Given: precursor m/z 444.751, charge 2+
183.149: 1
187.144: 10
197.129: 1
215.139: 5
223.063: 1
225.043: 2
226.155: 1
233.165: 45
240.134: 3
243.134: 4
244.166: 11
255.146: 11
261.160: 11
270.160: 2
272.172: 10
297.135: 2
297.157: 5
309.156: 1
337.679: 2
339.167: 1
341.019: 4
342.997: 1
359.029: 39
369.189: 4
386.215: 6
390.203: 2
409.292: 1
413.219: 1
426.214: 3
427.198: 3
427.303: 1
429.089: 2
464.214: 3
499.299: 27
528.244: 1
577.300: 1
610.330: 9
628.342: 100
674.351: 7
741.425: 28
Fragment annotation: 215.139 (internal-IE-CO), 233.165 (a2), 243.134 (internal-IE), 255.146 (y2-NH3), 261.160 (b2), 272.172 (y2), 369.189 (y3-NH3), 386.215 (y3), 390.203 (b3), 499.299 (y4), 610.330 (y5-H2O), 628.342 (y5), 741.425 (y6)
Peptide call: FIEINPR, 50% or FLELNPR, 50%
These differ only by I and L, which have the same mass.
Neutral mass: 887.487 Da

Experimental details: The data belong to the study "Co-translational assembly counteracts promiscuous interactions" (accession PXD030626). Species: Saccharomyces cerevisiae. Conditions of this sample: material: affinity pull-down eluate. Digest: trypsin. Note that the instrument was Orbitrap Fusion Lumos. Fragment m/z values are singly charged equivalents where a charge could be assigned, and as recorded otherwise.